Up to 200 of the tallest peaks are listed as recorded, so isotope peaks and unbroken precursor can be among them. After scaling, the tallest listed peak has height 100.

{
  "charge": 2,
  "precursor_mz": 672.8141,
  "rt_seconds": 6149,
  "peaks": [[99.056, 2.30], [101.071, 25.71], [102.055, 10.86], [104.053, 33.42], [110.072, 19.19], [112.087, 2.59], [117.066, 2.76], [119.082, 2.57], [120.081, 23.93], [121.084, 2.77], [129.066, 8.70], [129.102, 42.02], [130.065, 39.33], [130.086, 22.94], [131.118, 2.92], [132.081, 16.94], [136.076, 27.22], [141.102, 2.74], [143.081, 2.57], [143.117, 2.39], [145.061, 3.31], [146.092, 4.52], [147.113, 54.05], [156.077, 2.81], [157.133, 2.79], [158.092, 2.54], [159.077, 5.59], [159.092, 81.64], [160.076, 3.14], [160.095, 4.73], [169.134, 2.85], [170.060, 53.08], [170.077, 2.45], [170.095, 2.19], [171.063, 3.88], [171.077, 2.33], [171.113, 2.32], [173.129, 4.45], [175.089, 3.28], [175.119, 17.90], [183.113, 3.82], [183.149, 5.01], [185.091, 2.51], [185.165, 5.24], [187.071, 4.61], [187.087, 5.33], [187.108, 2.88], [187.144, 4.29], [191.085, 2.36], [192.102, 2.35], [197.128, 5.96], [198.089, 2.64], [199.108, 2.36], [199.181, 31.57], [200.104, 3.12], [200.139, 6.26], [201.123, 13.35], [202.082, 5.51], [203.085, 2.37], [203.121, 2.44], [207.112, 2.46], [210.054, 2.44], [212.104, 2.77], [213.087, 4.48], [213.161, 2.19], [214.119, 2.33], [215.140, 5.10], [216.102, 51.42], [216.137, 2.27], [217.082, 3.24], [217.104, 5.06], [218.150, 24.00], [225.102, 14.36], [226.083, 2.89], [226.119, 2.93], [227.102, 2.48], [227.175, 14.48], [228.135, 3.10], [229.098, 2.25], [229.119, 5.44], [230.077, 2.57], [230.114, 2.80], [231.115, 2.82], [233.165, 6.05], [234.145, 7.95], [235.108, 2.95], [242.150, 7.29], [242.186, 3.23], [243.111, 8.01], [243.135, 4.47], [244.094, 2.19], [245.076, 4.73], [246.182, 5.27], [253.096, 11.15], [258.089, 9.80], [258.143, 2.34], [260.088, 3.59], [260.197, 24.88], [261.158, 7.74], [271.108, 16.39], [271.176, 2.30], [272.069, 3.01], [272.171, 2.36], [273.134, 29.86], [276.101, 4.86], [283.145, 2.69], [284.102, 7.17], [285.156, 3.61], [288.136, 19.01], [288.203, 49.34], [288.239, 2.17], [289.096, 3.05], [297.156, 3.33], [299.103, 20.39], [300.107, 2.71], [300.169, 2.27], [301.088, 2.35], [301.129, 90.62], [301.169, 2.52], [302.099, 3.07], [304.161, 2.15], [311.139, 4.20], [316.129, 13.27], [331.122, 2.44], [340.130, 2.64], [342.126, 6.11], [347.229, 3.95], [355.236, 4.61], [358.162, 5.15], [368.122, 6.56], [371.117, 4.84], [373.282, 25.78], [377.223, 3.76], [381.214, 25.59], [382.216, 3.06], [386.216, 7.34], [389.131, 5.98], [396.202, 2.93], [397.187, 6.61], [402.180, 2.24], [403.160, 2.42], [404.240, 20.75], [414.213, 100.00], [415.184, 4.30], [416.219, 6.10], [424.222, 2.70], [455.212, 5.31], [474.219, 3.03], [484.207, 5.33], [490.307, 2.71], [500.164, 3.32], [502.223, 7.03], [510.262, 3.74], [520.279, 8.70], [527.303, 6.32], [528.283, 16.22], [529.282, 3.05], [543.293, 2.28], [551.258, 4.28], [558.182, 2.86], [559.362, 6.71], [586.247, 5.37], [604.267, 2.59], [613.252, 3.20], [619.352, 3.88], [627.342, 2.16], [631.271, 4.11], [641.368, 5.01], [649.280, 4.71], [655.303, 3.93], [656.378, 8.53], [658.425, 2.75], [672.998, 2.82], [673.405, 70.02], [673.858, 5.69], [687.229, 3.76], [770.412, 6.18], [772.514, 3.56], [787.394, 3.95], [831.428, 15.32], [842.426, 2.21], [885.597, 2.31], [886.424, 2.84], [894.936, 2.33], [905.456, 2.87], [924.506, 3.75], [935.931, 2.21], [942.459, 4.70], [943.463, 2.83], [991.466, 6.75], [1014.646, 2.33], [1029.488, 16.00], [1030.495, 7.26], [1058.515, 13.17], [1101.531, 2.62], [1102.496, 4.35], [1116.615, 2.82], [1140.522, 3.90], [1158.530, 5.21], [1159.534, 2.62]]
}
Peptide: WESGDELFYAK, probability 99%
Error: +7.6 ppm
Matched intensity: 26%
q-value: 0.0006
Protein match: Putative cytochrome P450 CYP13A5 (cyp-13A5, Q27514)
Position in protein: 441-451
Species: Caenorhabditis elegans
Precursor neutral mass: 1343.614 Da
Labelled peaks: imm(E) = 102.055 | imm(F) = 120.081 | imm(F)+i = 121.084 | y1-H2O = 129.102 | y1-NH3 = 130.086 | imm(Y) = 136.076 | y1 = 147.113 | imm(W) = 159.092 | imm(W)+i = 160.095 | y2-H2O = 200.139 | y2-NH3 = 201.123 | y2 = 218.150 | int(SGD) = 260.088 | a2 = 288.136 | int(GDE) = 302.099 | b2 = 316.129 | int(DEL) = 358.162 | y3 = 381.214 | y3+i = 382.216 | int(ESGD) = 389.131 | b3 = 403.160 | int(GDEL) = 415.184 | int(LFY) = 424.222 | y4 = 528.283 | y4+i = 529.282 | y5 = 641.368 | y6 = 770.412 | y8 = 942.459 | y8+i = 943.463 | y9 = 1029.488 | y9+i = 1030.495 | y10-H2O = 1140.522 | y10 = 1158.530 | y10+i = 1159.534

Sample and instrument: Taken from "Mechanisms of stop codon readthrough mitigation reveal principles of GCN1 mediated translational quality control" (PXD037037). Species in the dataset: Caenorhabditis elegans and Homo sapiens. The digesting enzyme was trypsin. Acquisition details: instrument Q Exactive HF, fragmentation HCD.